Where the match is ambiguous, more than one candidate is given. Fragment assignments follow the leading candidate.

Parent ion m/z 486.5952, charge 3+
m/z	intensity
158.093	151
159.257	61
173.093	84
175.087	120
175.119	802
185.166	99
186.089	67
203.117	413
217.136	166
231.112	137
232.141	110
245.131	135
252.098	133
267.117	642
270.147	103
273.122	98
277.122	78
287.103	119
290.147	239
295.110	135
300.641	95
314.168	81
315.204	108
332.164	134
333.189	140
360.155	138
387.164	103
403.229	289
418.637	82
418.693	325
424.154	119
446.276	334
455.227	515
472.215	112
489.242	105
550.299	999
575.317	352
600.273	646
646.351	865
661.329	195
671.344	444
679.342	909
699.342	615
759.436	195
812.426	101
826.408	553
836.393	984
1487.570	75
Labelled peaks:
y1 +R	175.119
y2 +G	232.141
y3 +T	333.189
y4 +L	446.276
y5 +E	575.317
y6 +A	646.351
y7 +I	759.436
b4	472.215
b5 +Q	600.273
b5(2+)	300.641
b6 +V	699.342
b7 +I	812.426
y1-NH3	158.093
a6	671.344
int IAE	314.168
Assignment: DREAQVIAELTGR (prob. 99%)
Modifications: none | Matched intensity: 37% | Protein match: Shikimate kinase (aroK, Q1LI87) | Organism: Cupriavidus metallidurans | Order taken from the database: D1-A4
Likely also present: M(ox)FEFLDR [z=2] - y2 290.147, b2 295.110, y3 403.229, b3 424.154, y4 550.299, y5 679.342, y6 826.408

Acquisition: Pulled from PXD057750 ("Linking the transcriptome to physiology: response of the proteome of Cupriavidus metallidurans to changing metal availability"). The sample under study is from Cupriavidus metallidurans CH34. The digestion used trypsin. Acquisition details: instrument Orbitrap Exploris 480, fragmentation HCD.